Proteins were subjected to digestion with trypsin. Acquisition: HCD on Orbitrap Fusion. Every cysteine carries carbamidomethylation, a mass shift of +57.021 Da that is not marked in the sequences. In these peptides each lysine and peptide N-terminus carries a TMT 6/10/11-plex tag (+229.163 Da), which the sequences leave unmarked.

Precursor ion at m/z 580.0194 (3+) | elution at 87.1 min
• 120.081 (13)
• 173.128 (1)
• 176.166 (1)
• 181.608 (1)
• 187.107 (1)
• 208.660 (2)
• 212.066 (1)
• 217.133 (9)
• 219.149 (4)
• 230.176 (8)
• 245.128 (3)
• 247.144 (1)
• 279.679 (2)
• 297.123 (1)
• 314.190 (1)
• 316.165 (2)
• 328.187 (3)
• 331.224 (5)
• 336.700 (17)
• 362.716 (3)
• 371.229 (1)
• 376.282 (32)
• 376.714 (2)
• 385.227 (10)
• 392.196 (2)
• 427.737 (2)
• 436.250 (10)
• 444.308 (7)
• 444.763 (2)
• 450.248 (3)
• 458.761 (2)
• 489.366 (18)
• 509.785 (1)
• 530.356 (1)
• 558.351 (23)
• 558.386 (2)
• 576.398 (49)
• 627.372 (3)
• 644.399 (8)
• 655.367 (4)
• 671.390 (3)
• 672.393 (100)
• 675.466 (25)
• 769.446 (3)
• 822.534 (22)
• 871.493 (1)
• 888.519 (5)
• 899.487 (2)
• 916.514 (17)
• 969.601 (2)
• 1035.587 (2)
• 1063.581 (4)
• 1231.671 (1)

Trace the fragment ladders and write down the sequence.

The precursor at m/z 580.0194, charge 3+, has a neutral mass of 1737.036 Da.

Here is the y series, read from the C-terminus and starting from water plus a proton (19.018):
y1 376.282: +357.264 = K(+229.16)
y2 489.366: +113.084 = L/I
y3 576.398: +87.032 = S
y4 675.466: +99.068 = V
y5 822.534: +147.068 = F
y6 969.601: +147.067 = F
Mass difference, last y ion to MH+: 768.44 = an unresolved gap

b ladder from the N-terminus, baseline proton = 1.007:
b1 331.224: +330.217 = T with the terminal +229.16
b2 444.308: +113.084 = L/I
b3 558.351: +114.043 = N
b4 672.393: +114.042 = N
b5 769.446: +97.053 = P
b6 916.514: +147.068 = F
b7 1063.581: +147.067 = F

Peptide: TLNNPFFVSLK | calculated mass: 1737.023 Da. The masses do not tell L from I, so that choice is not read from the ladders.

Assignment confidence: confident
Assigned peaks:
120.081 imm. F
187.107 int. VS
217.133 int. PF-CO
219.149 int. FV-CO
245.128 int. PF
247.144 int. FV
331.224 b1
376.282 y1
444.308 b2
489.366 y2
530.356 a3
558.351 b3
558.386 y3-H2O
576.398 y3
644.399 a4
655.367 b4-NH3
672.393 b4
675.466 y4
769.446 b5
822.534 y5
888.519 a6
899.487 b6-NH3
916.514 b6
969.601 y6
1035.587 a7
1063.581 b7
1231.671 b9-H2O